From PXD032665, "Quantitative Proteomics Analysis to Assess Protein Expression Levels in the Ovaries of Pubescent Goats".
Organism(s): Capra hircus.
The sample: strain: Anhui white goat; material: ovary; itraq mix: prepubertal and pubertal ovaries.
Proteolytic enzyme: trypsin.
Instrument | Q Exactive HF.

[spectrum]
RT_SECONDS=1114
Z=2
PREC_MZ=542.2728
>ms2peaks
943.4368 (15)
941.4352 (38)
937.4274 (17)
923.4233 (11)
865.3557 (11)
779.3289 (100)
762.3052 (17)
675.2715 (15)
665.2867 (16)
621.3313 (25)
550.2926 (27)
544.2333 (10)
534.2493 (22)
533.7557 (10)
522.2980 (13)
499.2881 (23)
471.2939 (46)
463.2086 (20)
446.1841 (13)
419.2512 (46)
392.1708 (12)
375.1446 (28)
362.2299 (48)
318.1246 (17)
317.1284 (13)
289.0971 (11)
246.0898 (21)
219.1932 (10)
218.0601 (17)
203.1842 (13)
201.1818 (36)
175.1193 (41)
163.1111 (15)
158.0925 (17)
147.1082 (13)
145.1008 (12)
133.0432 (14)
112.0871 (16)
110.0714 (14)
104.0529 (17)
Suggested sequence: [+304.2054]-NMAAGC[+57.0215]R
ID confidence: 90%
Lower-ranked matches: -
Calculated monoisotopic mass: 1082.5268 Da; Error: +3.9 ppm; Matched intensity: 41%; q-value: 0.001; Precursor neutral mass: 1082.531 Da; Order not shown by the fragments: G5-C6
Assignments: imm. M = 104.0529, imm. R-NH3 = 112.0871, imm. C(cam) = 133.0432, y1-NH3 = 158.0925, y1 = 175.1193, int(AGC[+57.0215]) = 289.0971, y2-NH3 = 318.1246, y3-NH3 = 375.1446, y3 = 392.1708, b1 = 419.2512, y4-NH3 = 446.1841, y4 = 463.2086, a2 = 522.2980, p-NH3²⁺ = 533.7557, y5 = 534.2493, b2 = 550.2926, b3 = 621.3313, y6 = 665.2867